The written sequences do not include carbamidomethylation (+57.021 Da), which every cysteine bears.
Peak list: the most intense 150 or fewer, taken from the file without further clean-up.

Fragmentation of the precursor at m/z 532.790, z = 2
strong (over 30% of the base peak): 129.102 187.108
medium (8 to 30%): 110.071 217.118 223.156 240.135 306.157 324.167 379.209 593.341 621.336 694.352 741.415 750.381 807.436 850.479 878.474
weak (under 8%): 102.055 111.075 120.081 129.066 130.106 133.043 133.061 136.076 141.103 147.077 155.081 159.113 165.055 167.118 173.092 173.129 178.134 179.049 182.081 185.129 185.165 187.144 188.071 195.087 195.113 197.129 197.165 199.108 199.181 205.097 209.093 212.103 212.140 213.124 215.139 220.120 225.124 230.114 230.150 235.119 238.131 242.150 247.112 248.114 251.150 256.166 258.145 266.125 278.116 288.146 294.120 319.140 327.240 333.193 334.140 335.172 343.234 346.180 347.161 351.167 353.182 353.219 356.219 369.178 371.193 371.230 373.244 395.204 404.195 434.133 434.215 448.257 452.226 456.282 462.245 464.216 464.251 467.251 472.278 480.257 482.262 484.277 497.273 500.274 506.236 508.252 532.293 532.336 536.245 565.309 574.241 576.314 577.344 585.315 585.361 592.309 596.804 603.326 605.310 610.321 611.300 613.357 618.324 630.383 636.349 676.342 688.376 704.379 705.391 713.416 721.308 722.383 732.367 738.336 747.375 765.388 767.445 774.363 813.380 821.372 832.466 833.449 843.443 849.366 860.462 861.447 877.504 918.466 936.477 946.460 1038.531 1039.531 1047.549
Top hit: KELEIQHPA
Assignment confidence: almost certain
Theoretical neutral mass: 1063.5662 Da
Bonds covered: 7 of 8
Species: Caenorhabditis elegans
Observed mass: 1063.565 Da
Peptide ends: one end was not made by the enzyme
Residues the ladder does not order: P8-A9
Peak identities:
| m/z | ion |
|---|---|
| 102.055 | imm. E |
| 110.071 | imm. H |
| 111.075 | imm. H+i |
| 187.108 | y2 |
| 230.150 | a2 |
| 235.119 | internal HP |
| 238.131 | internal QH-CO |
| 240.135 | b2-H2O |
| 242.150 | internal IQ |
| 258.145 | b2 |
| 266.125 | internal QH |
| 306.157 | y3-H2O |
| 324.167 | y3 |
| 343.234 | a3 |
| 353.182 | internal EIQ-H2O |
| 353.219 | b3-H2O |
| 356.219 | internal LEI |
| 371.193 | internal EIQ |
| 371.230 | b3 |
| 379.209 | internal IQH |
| 434.215 | y4-H2O |
| 452.226 | y4 |
| 472.278 | a4 |
| 482.262 | b4-H2O |
| 484.277 | internal LEIQ |
| 500.274 | b4 |
| 508.252 | internal EIQH |
| 565.309 | y5 |
| 585.361 | a5 |
| 613.357 | b5 |
| 676.342 | y6-H2O |
| 694.352 | y6 |
| 713.416 | a6 |
| 741.415 | b6 |
| 807.436 | y7 |
| 850.479 | a7 |
| 860.462 | b7-H2O |
| 861.447 | b7-NH3 |
| 878.474 | b7 |
| 918.466 | y8-H2O |
| 936.477 | y8 |

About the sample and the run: Biological source: Caenorhabditis elegans. Conditions of this sample: strain: syp-4::ha(ie29); gfp::cosa-1(meIs8); genotype: HA-tagged SYP-4, GFP-tagged COSA-1; material: meiotic nuclei from germline; time: young adult (48 hours after L1); medium: peptone-enriched nematode growth medium with E. coli OP50; treatment: bait: anti-HA antibody (SYP-4::HA); extract: anti-HA immunoprecipitation, in-gel digestion. The peptides come from proteins digested with chymotrypsin.